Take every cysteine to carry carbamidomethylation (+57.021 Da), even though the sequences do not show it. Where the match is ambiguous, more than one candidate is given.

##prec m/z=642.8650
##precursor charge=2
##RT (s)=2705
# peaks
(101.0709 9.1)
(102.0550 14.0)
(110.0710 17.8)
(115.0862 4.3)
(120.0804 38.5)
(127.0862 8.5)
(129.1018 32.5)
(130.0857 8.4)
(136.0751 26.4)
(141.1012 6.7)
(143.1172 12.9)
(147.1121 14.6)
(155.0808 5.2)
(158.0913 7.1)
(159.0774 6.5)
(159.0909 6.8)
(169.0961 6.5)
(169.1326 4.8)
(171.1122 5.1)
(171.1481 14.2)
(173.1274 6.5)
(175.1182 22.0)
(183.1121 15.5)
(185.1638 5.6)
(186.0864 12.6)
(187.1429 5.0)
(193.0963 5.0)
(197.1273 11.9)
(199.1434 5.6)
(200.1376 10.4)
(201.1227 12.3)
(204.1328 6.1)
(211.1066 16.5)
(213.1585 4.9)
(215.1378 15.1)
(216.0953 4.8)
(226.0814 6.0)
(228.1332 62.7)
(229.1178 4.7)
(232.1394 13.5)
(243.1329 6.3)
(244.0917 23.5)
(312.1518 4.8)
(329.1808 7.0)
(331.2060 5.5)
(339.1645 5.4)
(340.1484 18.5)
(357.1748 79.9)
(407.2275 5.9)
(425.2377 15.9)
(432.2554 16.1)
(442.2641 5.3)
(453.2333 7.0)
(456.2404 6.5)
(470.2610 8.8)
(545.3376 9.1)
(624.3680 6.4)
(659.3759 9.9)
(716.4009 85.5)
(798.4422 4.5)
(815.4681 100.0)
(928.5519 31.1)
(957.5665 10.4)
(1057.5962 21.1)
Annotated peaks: immonium E = 102.0550; y(1)-NH3 = 158.0913; internal TV-CO = 173.1274; y(1) = 175.1182; internal TV-H2O = 183.1121; internal IV-CO = 185.1638; internal IT-CO = 187.1429; internal IT-H2O = 197.1273; a(2) = 200.1376; internal TV = 201.1227; b(2)-NH3 = 211.1066; internal IV = 213.1585; internal IT = 215.1378; internal NE-CO = 216.0953; internal NE-H2O = 226.0814; b(2) = 228.1332; y(2) = 232.1394; internal EI = 243.1329; internal NE = 244.0917; a(3) = 329.1808; y(3) = 331.2060; b(3)-H2O = 339.1645; b(3)-NH3 = 340.1484; b(3) = 357.1748; y(4) = 432.2554; a(4) = 442.2641; b(4)-NH3 = 453.2333; internal NEIV = 456.2404; b(4) = 470.2610; y(5) = 545.3376; y(6) = 659.3759; y(7) = 716.4009; y(8)-NH3 = 798.4422; y(8) = 815.4681; y(9) = 928.5519; y(10) = 1057.5962
ID: LNEIVGNITVGR
Posterior probability: 99%
PTMs: none; Molecular formula: C55H97N17O18; Calculated monoisotopic mass: 1283.7197 Da; Matched intensity: 69%; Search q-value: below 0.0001; Protein's organism: Phaeodactylum tricornutum; Neutral mass: 1283.715 Da; Order not fixed by the main ion series: L1-N2

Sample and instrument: Species of origin: Phaeodactylum tricornutum. Sample details: material: cells. The protein sample was treated with trypsin for digestion. Recorded on Q Exactive Plus.